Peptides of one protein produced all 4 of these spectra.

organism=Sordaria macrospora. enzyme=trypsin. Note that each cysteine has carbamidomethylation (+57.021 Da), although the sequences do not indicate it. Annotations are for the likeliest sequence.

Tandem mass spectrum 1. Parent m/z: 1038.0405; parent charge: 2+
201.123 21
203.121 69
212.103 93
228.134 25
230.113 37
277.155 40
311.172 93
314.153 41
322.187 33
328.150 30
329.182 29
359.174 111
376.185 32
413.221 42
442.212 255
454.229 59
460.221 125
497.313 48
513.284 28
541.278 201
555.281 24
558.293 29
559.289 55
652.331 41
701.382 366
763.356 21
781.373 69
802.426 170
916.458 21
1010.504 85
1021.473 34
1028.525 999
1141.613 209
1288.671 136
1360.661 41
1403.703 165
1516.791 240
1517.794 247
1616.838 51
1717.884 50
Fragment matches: 701.382 -> y6+, 802.426 -> y7+, 1028.525 -> y9+, 1141.613 -> y10+, 1288.671 -> y11+, 1403.703 -> y12+, 1516.791 -> y13+, 359.174 -> b3+, 460.221 -> b4+, 559.289 -> b5+, 442.212 -> b4-H2O+, 541.278 -> b5-H2O+, 916.458 -> b8-H2O+, 203.121 -> a2+, 201.123 -> int. TV, 212.103 -> int. PN, 228.134 -> int. VQ, 230.113 -> int. QT, 311.172 -> int. VQT-H2O, 328.150 -> int. PET, 329.182 -> int. VQT, 376.185 -> int. IDF, 454.229 -> int. PNLE, 652.331 -> int. PETPNL, 1517.794 -> y13+ 13C
Assignment: MVQTVIDFLPETPNLETK (0.99)

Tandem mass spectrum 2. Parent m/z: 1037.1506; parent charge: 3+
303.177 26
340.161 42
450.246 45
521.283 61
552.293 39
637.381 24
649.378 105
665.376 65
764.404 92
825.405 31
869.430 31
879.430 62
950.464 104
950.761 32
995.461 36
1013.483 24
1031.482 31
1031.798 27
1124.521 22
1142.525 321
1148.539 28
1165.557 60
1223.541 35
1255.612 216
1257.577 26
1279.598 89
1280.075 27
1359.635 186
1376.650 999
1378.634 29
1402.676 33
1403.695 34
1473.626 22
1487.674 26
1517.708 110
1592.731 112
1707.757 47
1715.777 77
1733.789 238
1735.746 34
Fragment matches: 303.177 -> y2+, 450.246 -> y3+, 521.283 -> y4+, 649.378 -> y5+, 764.404 -> y6+, 879.430 -> y7+, 950.464 -> y8+, 1165.557 -> y10+, 1279.598 -> y11+, 1376.650 -> y12+, 1592.731 -> y14+, 1707.757 -> y15+, 552.293 -> b5+, 665.376 -> b6+, 825.405 -> b7+, 1013.483 -> b9+, 1142.525 -> b10+, 1255.612 -> b11+, 1402.676 -> b12+, 1517.708 -> b13+, 1733.789 -> b15+, 1148.539 -> y10-NH3+, 1359.635 -> y12-NH3+, 1487.674 -> y13-H2O+, 1124.521 -> b10-H2O+, 1715.777 -> b15-H2O+, 637.381 -> a6+, 1031.482 -> prec-NH3+++, 340.161 -> int. PNQ
Assignment: IFGPHLCSTEIFDSEPNQSADDKAFQR (0.99)

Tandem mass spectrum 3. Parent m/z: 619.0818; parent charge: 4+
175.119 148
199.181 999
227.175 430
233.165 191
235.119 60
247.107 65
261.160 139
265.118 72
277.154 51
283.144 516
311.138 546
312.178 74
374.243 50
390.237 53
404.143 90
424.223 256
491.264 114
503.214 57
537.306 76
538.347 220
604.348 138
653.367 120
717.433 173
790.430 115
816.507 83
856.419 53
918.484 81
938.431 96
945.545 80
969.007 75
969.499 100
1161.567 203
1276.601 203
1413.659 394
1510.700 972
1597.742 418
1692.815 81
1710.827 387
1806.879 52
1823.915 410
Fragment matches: 175.119 -> y1+, 312.178 -> y2+, 538.347 -> y4+, 653.367 -> y5+, 790.430 -> y6+, 918.484 -> y7+, 1161.567 -> y9+, 1276.601 -> y10+, 1413.659 -> y11+, 1510.700 -> y12+, 1597.742 -> y13+, 1710.827 -> y14+, 1823.915 -> y15+, 969.007 -> y16++, 227.175 -> b2+, 390.237 -> b3+, 537.306 -> b4+, 261.160 -> y4-NH3++, 1692.815 -> y14-H2O+, 1806.879 -> y15-NH3+, 199.181 -> a2+, 235.119 -> int. PH, 277.154 -> int. IY, 283.144 -> int. YF-CO, 311.138 -> int. YF, 374.243 -> int. FII, 424.223 -> int. IYF
Assignment: IIYFIILSPHDNEQHDLLHR (0.99)

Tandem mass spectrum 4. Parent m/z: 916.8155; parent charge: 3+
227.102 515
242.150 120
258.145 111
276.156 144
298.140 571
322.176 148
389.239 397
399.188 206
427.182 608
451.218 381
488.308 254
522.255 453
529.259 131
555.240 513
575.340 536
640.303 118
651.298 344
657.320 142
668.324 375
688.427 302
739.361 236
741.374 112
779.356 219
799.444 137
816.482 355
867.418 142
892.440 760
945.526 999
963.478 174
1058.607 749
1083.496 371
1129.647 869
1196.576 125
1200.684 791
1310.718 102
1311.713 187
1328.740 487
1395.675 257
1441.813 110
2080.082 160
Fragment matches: 276.156 -> y2+, 389.239 -> y3+, 488.308 -> y4+, 575.340 -> y5+, 688.427 -> y6+, 816.482 -> y7+, 945.526 -> y8+, 1058.607 -> y9+, 1129.647 -> y10+, 1200.684 -> y11+, 1328.740 -> y12+, 1441.813 -> y13+, 322.176 -> b3+, 451.218 -> b4+, 522.255 -> b5+, 651.298 -> b6+, 779.356 -> b7+, 892.440 -> b8+, 963.478 -> b9+, 258.145 -> y2-H2O+, 1311.713 -> y12-NH3+, 227.102 -> int. PE, 242.150 -> int. QL, 298.140 -> int. PEA, 427.182 -> int. PEAE, 555.240 -> int. PEAEQ, 668.324 -> int. PEAEQL
Assignment: (-17.03)-QLPEAEQLAQTDIQAAIEQLSVLEK (0.99)

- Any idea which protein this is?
  PCI domain-containing protein (SMACR_04308, A0A8S9A2G9).

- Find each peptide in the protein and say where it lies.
  QLPEAEQLAQTDIQAAIEQLSVLEK (19-43), MVQTVIDFLPETPNLETK (95-112), IIYFIILSPHDNEQHDLLHR (292-311), IFGPHLCSTEIFDSEPNQSADDKAFQR (345-371).

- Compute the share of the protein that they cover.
  covered=90; length=494 residues; coverage=18%